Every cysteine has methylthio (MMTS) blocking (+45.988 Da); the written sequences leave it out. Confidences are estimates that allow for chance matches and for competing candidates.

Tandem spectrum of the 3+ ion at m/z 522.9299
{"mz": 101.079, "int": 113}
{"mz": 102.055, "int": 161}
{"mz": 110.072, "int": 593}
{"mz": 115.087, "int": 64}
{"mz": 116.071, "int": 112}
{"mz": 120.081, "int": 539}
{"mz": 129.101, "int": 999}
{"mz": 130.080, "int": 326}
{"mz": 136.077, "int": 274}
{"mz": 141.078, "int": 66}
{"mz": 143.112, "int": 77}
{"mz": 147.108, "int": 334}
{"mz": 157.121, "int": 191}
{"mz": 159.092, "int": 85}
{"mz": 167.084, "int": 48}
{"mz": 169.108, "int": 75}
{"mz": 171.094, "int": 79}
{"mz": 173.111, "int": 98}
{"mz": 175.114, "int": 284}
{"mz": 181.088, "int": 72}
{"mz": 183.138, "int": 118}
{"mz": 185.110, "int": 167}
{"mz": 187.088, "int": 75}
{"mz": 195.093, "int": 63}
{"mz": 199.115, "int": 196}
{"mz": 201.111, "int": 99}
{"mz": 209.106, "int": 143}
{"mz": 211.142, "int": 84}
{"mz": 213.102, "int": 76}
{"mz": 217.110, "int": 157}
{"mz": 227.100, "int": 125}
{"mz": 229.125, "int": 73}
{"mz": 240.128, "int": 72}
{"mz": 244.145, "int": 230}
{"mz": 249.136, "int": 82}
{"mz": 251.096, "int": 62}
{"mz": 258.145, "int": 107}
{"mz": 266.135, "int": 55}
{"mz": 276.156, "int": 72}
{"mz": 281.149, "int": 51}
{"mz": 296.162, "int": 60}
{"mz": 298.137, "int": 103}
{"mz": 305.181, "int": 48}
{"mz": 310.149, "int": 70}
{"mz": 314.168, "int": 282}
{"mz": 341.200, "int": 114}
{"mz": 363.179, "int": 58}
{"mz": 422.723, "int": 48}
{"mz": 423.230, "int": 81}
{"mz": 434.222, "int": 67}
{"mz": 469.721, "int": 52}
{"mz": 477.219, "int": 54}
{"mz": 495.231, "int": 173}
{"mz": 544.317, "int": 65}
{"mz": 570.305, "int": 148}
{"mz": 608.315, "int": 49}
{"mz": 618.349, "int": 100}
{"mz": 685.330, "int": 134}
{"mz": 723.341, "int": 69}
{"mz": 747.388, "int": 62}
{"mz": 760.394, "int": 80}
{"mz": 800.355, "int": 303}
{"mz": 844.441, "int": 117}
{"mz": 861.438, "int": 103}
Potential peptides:
  AHTANIDPEAIEASK, 99%
Precursor mass error: -0.4 ppm
Intensity explained: 31%
Bond coverage: 9 of 14
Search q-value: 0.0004
Observed mass: 1565.768 Da
Peak identities:
{"mz": 101.079, "int": 113} [?]
{"mz": 102.055, "int": 161} [imm E]
{"mz": 110.072, "int": 593} [imm H]
{"mz": 115.087, "int": 64} [?]
{"mz": 116.071, "int": 112} [?]
{"mz": 120.081, "int": 539} [?]
{"mz": 129.101, "int": 999} [y1-18]
{"mz": 130.080, "int": 326} [?]
{"mz": 136.077, "int": 274} [?]
{"mz": 141.078, "int": 66} [?]
{"mz": 143.112, "int": 77} [?]
{"mz": 147.108, "int": 334} [?]
{"mz": 157.121, "int": 191} [?]
{"mz": 159.092, "int": 85} [?]
{"mz": 167.084, "int": 48} [?]
{"mz": 169.108, "int": 75} [?]
{"mz": 171.094, "int": 79} [?]
{"mz": 173.111, "int": 98} [?]
{"mz": 175.114, "int": 284} [?]
{"mz": 181.088, "int": 72} [?]
{"mz": 183.138, "int": 118} [?]
{"mz": 185.110, "int": 167} [?]
{"mz": 187.088, "int": 75} [?]
{"mz": 195.093, "int": 63} [?]
{"mz": 199.115, "int": 196} [?]
{"mz": 201.111, "int": 99} [?]
{"mz": 209.106, "int": 143} [b2]
{"mz": 211.142, "int": 84} [?]
{"mz": 213.102, "int": 76} [?]
{"mz": 217.110, "int": 157} [?]
{"mz": 227.100, "int": 125} [?]
{"mz": 229.125, "int": 73} [?]
{"mz": 240.128, "int": 72} [?]
{"mz": 244.145, "int": 230} [?]
{"mz": 249.136, "int": 82} [?]
{"mz": 251.096, "int": 62} [?]
{"mz": 258.145, "int": 107} [?]
{"mz": 266.135, "int": 55} [?]
{"mz": 276.156, "int": 72} [?]
{"mz": 281.149, "int": 51} [?]
{"mz": 296.162, "int": 60} [?]
{"mz": 298.137, "int": 103} [?]
{"mz": 305.181, "int": 48} [y3]
{"mz": 310.149, "int": 70} [b3]
{"mz": 314.168, "int": 282} [?]
{"mz": 341.200, "int": 114} [?]
{"mz": 363.179, "int": 58} [b4-18]
{"mz": 422.723, "int": 48} [y8^2]
{"mz": 423.230, "int": 81} [?]
{"mz": 434.222, "int": 67} [y4]
{"mz": 469.721, "int": 52} [?]
{"mz": 477.219, "int": 54} [b5-18]
{"mz": 495.231, "int": 173} [b5]
{"mz": 544.317, "int": 65} [?]
{"mz": 570.305, "int": 148} [?]
{"mz": 608.315, "int": 49} [b6]
{"mz": 618.349, "int": 100} [y6]
{"mz": 685.330, "int": 134} [?]
{"mz": 723.341, "int": 69} [b7]
{"mz": 747.388, "int": 62} [y7]
{"mz": 760.394, "int": 80} [?]
{"mz": 800.355, "int": 303} [?]
{"mz": 844.441, "int": 117} [y8]
{"mz": 861.438, "int": 103} [?]

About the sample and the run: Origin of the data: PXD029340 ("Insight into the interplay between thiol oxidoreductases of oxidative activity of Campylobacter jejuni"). Taxon: Campylobacter jejuni subsp. jejuni 81116. Experimental condition: strain: 81116; genome: CP000814; material: cells; extract: periplasmic proteins (osmotic shock, TCA precipitation); medium: BHI with 5% fetal bovine serum; time: 16-18 h; setting: microaerobic, 37 °C. Protease used: trypsin. Tandem mass spectra were obtained on Q Exactive.